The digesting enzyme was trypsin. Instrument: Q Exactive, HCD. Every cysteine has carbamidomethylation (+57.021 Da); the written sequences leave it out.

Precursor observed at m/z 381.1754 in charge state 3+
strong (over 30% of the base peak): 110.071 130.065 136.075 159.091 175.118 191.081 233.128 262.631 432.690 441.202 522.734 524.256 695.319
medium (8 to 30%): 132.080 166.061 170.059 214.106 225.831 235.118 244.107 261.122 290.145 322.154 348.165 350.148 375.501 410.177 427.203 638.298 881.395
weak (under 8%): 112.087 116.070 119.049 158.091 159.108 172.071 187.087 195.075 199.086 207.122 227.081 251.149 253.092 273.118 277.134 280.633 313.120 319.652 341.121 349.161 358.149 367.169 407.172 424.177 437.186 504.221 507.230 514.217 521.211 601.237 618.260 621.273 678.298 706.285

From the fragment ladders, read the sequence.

Precursor record: m/z 381.1754 | charge 3+ | neutral mass 1140.504 Da.

y ladder, starting at 19.018 for water plus a proton, read from the C-terminus:
y1 175.118: +156.100 = R
y2 290.145: +115.027 = D
y3 427.203: +137.058 = H
y4 524.256: +97.053 = P
y5 638.298: +114.042 = N
y6 695.319: +57.021 = G
y7 881.395: +186.076 = W
Last y ion to whole peptide (MH+): 260.12 = perhaps L/I + M(+15.99), or P + Y (order unknown)

Reading the b ions from the N-terminus, with a proton (1.007) as the start:
b2 261.122: +260.115 = perhaps L/I + M(+15.99), or P + Y (order unknown)
b4 504.221: +243.099 = perhaps D + Q, or E + N, or G + W (order unknown)
b5 618.260: +114.039 = N

So far the sequence reads <260.115>WGNPHDR, with masses in place of the unread parts.

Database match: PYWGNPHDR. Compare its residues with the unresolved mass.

PY accounts for the 260.115 gap (calc. 260.116).
Peptide mass: 1140.510 Da (calculated).

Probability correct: 99%
Fragment assignments: y1+ +R 175.118, y2+ +D 290.145, y3+ +H 427.203, y3++ 214.106, y4+ +P 524.256, y4++ 262.631, y5+ +N 638.298, y5++ 319.652, y6+ +G 695.319, y6++ 348.165, y7+ +W 881.395, y7++ 441.202, y8++ +Y 522.734, b2+ +PY 261.122, b4+ +WG 504.221, b5+ +N 618.260, y1-NH3+ 158.091, y2-NH3+ 273.118, y3-NH3+ 410.177, y4-NH3+ 507.230, y5-NH3+ 621.273, y6-NH3+ 678.298, y7-NH3++ 432.690, y8-NH3++ 514.217, b5-NH3+ 601.237, a2+ 233.128, prec-NH3+++ 375.501, GN internal 172.071, PH-CO internal 207.122, PH internal 235.118, WG internal 244.107, HD internal 253.092, YW-CO internal 322.154, NPH internal 349.161, YW internal 350.148, WGN internal 358.149, YWG internal 407.172, YWGN internal 521.211, imm H 110.071, imm R-NH3 112.087, imm Y 136.075, imm W 159.091